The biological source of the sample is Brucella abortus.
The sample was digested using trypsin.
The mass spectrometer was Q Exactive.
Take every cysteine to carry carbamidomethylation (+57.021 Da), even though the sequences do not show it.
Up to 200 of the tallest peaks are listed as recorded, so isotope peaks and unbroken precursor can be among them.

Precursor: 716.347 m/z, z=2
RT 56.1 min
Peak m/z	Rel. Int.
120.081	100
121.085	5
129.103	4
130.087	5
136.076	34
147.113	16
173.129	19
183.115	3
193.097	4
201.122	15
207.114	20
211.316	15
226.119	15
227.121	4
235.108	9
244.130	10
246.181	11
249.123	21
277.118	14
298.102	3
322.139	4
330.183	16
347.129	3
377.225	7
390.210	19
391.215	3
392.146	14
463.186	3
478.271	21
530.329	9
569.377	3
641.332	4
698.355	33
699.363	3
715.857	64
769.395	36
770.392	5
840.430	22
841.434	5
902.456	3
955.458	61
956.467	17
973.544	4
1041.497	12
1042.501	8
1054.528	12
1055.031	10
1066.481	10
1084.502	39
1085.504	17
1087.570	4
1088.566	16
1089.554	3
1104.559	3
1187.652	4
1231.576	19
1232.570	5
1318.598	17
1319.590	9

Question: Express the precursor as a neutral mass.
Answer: First m/z − 1.00728, then × 2: 1430.679 Da.

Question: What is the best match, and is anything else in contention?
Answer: LSFEDAAGYTMVK - 99%

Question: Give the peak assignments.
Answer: 120.081 is F immonium, 121.085 is F immonium isotope, 129.103 is y1-H2O, 130.087 is y1-NH3, 136.076 is Y immonium, 147.113 is y1, 173.129 is a2, 183.115 is b2-H2O, 201.122 is b2, 207.114 is int. SF-CO, 235.108 is int. SF, 246.181 is y2, 249.123 is int. FE-CO, 277.118 is int. FE, 322.139 is int. GYT, 330.183 is b3-H2O, 377.225 is y3, 392.146 is int. FED, 463.186 is int. FEDA, 478.271 is y4, 641.332 is y5, 698.355 is y6, 699.363 is y6 isotope, 769.395 is y7, 770.392 is y7 isotope, 840.430 is y8, 841.434 is y8 isotope, 955.458 is y9, 956.467 is y9 isotope, 1066.481 is y10-H2O, 1084.502 is y10, 1085.504 is y10 isotope, 1231.576 is y11, 1232.570 is y11 isotope, 1318.598 is y12, 1319.590 is y12 isotope

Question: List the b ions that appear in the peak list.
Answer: b2.

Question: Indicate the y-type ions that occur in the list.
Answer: y1, y2, y3, y4, y5, y6, y7, y8, y9, y10, y11 and y12.

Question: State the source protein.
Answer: Carboxynorspermidine/carboxyspermidine decarboxylase (nspC, Q57F25), residues 316 to 328.

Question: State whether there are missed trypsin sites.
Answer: Count: 0.